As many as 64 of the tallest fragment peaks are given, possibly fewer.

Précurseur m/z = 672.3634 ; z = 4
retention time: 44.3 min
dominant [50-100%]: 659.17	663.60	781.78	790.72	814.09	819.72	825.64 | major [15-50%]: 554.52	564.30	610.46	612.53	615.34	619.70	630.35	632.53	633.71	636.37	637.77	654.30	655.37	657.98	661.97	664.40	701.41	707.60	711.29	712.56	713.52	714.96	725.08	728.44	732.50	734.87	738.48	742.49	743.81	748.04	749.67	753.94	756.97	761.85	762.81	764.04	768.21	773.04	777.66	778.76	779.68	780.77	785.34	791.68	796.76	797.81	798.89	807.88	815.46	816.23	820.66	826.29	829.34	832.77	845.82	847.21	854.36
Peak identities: 712.56 y13++; 790.72 y15++; 825.64 y23+++; 632.53 b12++
Peptide: LVINSFGTFQGVFKPASSSFNPLTK
Confidence: good
Close rivals: n/a
Mods: none
Error: +2.9 ppm
Share of listed intensity explained: 10%
Bonds covered: 3 of 24
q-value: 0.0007
Source protein: Viral histone-like protein (himA, Q4AAR0)
Position in protein: 48-72
Organism: Mesomycoplasma hyopneumoniae

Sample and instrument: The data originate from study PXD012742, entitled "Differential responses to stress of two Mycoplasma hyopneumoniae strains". The study covers Mesomycoplasma hyopneumoniae J and Mesomycoplasma hyopneumoniae 7448. The sample: strain: 7448; treatment: control (no stress). Peptides were generated by digestion with trypsin. Peptides were fragmented with CID and the spectra were recorded on LTQ Orbitrap Elite. The fragment scans are low resolution (about ±0.5 m/z).